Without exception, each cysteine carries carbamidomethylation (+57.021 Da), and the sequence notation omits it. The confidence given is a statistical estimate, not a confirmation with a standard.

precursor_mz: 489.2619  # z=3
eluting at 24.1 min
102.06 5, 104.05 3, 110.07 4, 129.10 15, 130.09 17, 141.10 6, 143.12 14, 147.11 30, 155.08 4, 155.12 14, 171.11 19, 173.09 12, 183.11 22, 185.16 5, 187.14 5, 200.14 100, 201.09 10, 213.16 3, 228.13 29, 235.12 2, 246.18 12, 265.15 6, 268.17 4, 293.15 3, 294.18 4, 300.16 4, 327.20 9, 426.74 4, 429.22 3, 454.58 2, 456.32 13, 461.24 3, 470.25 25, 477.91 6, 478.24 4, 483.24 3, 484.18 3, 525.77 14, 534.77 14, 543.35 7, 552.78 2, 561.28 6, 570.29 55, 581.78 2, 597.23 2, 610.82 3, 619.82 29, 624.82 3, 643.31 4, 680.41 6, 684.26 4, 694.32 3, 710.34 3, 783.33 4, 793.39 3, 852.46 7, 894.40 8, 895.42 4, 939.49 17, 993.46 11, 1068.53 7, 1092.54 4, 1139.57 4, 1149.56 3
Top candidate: NLVAESGDHSPLVK [high]
Mass error: +4.5 ppm; Share of listed intensity explained: 76%; Bonds covered: 10 of 13; From protein: LPS O-antigen length regulator (fepE, A0A6L9JRS9); Residues: 129-142; Organism: Photorhabdus laumondii; Residues the ladder does not order: N1-L2, G7-D8, P11-L12
Annotated peaks:
| m/z | ion |
|---|---|
| 102.06 | E immonium |
| 110.07 | H immonium |
| 129.10 | y1-H2O |
| 130.09 | y1-NH3 |
| 143.12 | int(VA-CO) |
| 147.11 | y1 |
| 171.11 | int(VA) |
| 173.09 | int(AE-CO) |
| 185.16 | int(LV-CO) |
| 200.14 | a2 |
| 201.09 | int(AE) |
| 213.16 | int(LV) |
| 228.13 | b2 |
| 246.18 | y2 |
| 300.16 | int(VAE) |
| 327.20 | b3 |
| 426.74 | y8^2 |
| 456.32 | y4 |
| 461.24 | y9-H2O^2 |
| 470.25 | y9^2 |
| 525.77 | y10-H2O^2 |
| 534.77 | y10^2 |
| 543.35 | y5 |
| 561.28 | y11-H2O^2 |
| 570.29 | y11^2 |
| 619.82 | y12^2 |
| 680.41 | y6 |
| 852.46 | y8 |
| 939.49 | y9 |
| 1068.53 | y10 |
| 1139.57 | y11 |

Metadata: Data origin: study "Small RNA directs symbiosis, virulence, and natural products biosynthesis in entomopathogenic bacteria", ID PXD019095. organism=Photorhabdus laumondii. Proteolysis: trypsin. MS used: Q Exactive.